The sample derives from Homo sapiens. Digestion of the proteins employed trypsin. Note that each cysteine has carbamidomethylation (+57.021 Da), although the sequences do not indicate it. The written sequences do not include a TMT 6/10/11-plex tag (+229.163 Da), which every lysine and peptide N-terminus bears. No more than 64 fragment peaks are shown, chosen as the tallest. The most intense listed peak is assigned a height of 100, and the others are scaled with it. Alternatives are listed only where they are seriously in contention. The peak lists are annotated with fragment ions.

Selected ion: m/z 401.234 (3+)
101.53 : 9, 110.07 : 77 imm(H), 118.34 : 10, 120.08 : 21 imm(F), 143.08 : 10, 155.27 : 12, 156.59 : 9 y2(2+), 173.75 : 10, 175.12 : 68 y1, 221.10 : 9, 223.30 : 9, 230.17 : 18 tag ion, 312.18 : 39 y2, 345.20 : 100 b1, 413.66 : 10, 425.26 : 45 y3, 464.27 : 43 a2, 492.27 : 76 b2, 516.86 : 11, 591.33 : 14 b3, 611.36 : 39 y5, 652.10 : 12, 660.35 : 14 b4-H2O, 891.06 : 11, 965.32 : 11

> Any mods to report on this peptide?
No.

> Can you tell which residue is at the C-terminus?
Arginine, R.

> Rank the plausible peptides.
DFVSVLHR
Est. probability: 99%
Competing matches: none

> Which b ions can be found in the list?
b1, b2 and b3.